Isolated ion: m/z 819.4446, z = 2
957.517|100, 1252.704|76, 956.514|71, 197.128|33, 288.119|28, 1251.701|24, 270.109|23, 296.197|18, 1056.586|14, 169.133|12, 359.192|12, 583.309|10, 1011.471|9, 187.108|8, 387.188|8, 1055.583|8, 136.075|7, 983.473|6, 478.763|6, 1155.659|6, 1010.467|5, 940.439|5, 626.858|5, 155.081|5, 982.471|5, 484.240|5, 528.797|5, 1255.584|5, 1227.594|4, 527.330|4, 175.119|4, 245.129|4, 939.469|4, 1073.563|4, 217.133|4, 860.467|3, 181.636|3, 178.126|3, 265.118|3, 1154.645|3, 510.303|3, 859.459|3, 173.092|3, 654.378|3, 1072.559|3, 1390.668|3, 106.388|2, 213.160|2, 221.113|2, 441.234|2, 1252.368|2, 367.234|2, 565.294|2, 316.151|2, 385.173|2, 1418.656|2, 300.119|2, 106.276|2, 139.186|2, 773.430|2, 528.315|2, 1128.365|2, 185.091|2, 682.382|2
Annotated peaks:
175.119 → y1
527.330 → y5
859.459 → y9
956.514 → y10
478.763 → y10²⁺
1055.583 → y11
1154.645 → y12
1251.701 → y13
173.092 → b2
288.119 → b3
387.188 → b4
484.240 → b5
583.309 → b6
682.382 → b7
510.303 → y5-NH3
155.081 → b2-H2O
270.109 → b3-H2O
565.294 → b6-H2O
359.192 → a4
654.378 → a7
296.197 → int VPV
316.151 → int TDV
Top candidate: ATDVPVVPSSSAPGVVR
How sure: high, 99%
Share of listed intensity explained: 40%
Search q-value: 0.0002
Precursor neutral mass: 1636.875 Da
Specificity: one end was not made by the enzyme
Residues the ladder does not order: A1-T2, S9-A12, P13-V16

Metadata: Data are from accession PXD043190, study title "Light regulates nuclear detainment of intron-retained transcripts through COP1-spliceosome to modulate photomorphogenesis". This sample is of Arabidopsis thaliana origin. Recorded for this sample: genotype: DCS2 overexpression (YFP tag); treatment: immunoprecipitation bait DCS2 (YFP tag). For digestion, trypsin was used. The peptide ions were fragmented by HCD; the mass spectrometer was Orbitrap Fusion.